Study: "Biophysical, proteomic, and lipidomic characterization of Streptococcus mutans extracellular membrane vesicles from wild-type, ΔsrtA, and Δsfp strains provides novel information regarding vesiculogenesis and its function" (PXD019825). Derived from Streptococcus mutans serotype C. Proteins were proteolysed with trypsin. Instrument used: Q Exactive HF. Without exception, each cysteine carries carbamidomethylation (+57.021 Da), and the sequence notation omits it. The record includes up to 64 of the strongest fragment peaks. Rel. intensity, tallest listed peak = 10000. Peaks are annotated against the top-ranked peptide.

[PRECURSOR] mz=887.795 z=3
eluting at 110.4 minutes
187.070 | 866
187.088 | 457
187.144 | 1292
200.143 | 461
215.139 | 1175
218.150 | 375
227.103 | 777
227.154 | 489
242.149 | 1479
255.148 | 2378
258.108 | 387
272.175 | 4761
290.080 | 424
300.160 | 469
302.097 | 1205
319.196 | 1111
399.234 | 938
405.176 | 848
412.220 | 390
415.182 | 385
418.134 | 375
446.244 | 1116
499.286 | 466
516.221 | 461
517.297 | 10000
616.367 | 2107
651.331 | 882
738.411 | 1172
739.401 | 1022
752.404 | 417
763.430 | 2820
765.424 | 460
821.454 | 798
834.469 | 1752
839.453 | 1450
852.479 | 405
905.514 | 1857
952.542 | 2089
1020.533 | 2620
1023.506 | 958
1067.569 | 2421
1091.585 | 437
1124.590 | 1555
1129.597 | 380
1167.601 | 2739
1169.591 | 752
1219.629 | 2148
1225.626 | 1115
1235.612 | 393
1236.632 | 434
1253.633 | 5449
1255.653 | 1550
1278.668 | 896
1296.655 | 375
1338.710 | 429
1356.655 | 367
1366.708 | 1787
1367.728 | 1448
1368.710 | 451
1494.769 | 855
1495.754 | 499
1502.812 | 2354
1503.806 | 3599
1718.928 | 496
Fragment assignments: 218.150 [y2] | 319.196 [y3] | 517.297 [y5] | 616.367 [y6] | 763.430 [y7] | 834.469 [y8] | 905.514 [y9] | 1020.533 [y10] | 1167.601 [y11] | 399.234 [b3] | 738.411 [b6] | 839.453 [b7] | 952.542 [b8] | 1067.569 [b9] | 1124.590 [b10] | 1253.633 [b11] | 1366.708 [b12] | 1494.769 [b13] | 1023.506 [b18++] | 499.286 [y5-H2O] | 821.454 [b7-H2O] | 1235.612 [b11-H2O] | 215.139 [a2] | 187.070 [GE internal] | 227.103 [PE internal] | 242.149 [LQ internal] | 258.108 [DAA internal] | 302.097 [DGE internal] | 405.176 [FDAA internal] | 415.182 [LDGE internal]
Shortlist:
1. ELRPEITLDGELQFDAAFVPTTAK, 99%
Mods: none
Monoisotopic mass: 2660.3697 Da
Bond coverage: 17 of 23
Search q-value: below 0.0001
From protein: Phosphate acetyltransferase (pta, A0AAX1K515)
Measured neutral mass: 2660.363 Da